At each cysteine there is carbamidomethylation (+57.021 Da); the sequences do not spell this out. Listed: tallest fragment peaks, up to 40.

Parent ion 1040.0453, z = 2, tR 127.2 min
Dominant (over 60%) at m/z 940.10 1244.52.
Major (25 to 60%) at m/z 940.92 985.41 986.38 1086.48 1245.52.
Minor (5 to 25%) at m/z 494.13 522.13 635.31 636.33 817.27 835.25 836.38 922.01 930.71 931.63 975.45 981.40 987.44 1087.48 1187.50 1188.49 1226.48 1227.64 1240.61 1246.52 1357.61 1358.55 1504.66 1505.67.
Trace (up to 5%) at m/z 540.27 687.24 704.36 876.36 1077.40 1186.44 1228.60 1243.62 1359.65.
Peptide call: LSPGGYFIGTTPNSFELIR[Label:13C(6)15N(4)] - confident
Intensity explained: 73%
Bond coverage: 9 of 18
Protein match: mRNA cap guanine-N(7) methyltransferase (RNMT, O43148)
Protein positions: 308-326
Organism: Homo sapiens
Interpreted peaks: 522.13 y(4)-H2O+ | 540.27 y(4)+ | 687.24 y(5)+ | 704.36 b(7)-H2O+ | 817.27 b(8)-H2O+ | 835.25 b(8)+ | 940.10 y(17)++ | 975.45 b(10)-H2O+ | 985.41 y(8)+ | 986.38 y(8)+ iso1 | 1077.40 b(11)-NH3+ | 1086.48 y(9)+ | 1087.48 y(9)+ iso1 | 1187.50 y(10)+ | 1188.49 y(10)+ iso1 | 1226.48 y(11)-H2O+ | 1227.64 y(11)-H2O+ iso1 | 1244.52 y(11)+ | 1245.52 y(11)+ iso1 | 1357.61 y(12)+ | 1504.66 y(13)+ | 1505.67 y(13)+ iso1

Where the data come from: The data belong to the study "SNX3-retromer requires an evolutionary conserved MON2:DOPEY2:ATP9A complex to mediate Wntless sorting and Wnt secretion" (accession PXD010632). The specimen is from Homo sapiens. Conditions of this sample: strain: RPE-1; material: cell lysate; extract: GFP nanotrap immunoprecipitation; silac channels: GFP (light), GFP-SNX3 (medium), GFP-SNX12 (heavy). Proteolysis was carried out with trypsin. Recorded with CID fragmentation (instrument: LTQ Orbitrap Velos). The fragment scans are low resolution (about ±0.5 m/z).